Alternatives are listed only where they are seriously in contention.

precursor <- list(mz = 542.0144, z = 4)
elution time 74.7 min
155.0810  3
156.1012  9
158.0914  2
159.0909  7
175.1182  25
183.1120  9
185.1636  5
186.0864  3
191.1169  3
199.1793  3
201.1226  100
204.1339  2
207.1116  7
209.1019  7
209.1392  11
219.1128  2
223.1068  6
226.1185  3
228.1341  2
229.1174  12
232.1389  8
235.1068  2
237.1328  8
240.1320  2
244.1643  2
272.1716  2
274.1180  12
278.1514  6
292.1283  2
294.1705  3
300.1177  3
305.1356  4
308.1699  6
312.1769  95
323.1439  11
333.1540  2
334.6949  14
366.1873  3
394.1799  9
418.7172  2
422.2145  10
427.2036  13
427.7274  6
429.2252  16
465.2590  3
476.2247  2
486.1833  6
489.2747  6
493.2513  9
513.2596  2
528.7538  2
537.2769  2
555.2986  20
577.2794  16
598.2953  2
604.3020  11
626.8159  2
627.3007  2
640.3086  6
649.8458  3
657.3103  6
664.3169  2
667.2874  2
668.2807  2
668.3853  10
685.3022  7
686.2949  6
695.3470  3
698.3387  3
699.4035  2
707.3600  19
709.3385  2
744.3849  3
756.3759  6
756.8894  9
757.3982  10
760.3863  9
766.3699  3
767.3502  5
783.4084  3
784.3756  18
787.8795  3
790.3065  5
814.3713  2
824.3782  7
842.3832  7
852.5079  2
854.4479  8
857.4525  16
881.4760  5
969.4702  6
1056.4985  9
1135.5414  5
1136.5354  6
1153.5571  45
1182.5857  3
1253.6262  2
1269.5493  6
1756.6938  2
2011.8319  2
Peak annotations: 175.1182 [y1 +R], 312.1769 [y2 +H], 427.2036 [y3 +D], 555.2986 [y4 +K], 278.1514 [y4 2+], 668.3853 [y5 +I], 334.6949 [y5 2+], 783.4084 [y6 +D], 854.4479 [y7 +A], 427.7274 [y7 2+], 969.4702 [y8 +D], 1056.4985 [y9 +S], 528.7538 [y9 2+], 1153.5571 [y10 +P], 577.2794 [y10 2+], 626.8159 [y11 2+ +V], 695.3470 [y12 2+ +H], 787.8795 [y14 2+ +NA], 598.2953 [y16 3+ +FA], 627.3007 [y17 3+ +S], 513.2596 [y19 4+ +LG], 229.1174 [b2 +DL], 664.3169 [b19 3+], 158.0914 [y1-NH3], 766.3699 [y6-NH3], 418.7172 [y7-H2O 2+], 1135.5414 [y10-H2O], 1136.5354 [y10-NH3], 201.1226 [a2], 186.0864 [int AN], 191.1169 [int FA-CO], 207.1116 [int SF-CO], 209.1019 [int AH], 209.1392 [int HV-CO], 219.1128 [int FA], 235.1068 [int SF], 237.1328 [int HV], 274.1180 [int GSF-H2O], 292.1283 [int GSF], 300.1177 [int PSD], 308.1699 [int AHV], 323.1439 [int NAH], 333.1540 [int FAN], 394.1799 [int ANAH], 422.2145 [int NAHV], 486.1833 [int PSDAD]
Interpretation: DLGSFANAHVPSDADIKDHR (very high)
PTMs: none; Calculated mass: 2164.0297 Da; Precursor error: -0.6 ppm; Matched intensity: 64%; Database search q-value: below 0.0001; Neutral mass: 2164.028 Da

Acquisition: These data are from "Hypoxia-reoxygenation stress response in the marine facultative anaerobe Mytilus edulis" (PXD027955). Taxonomy: Mytilus edulis. Sample details: material: digestive gland mitochondria; extract: phosphoprotein enrichment; treatment: normoxic control. The digesting enzyme was trypsin. Acquired on Q Exactive.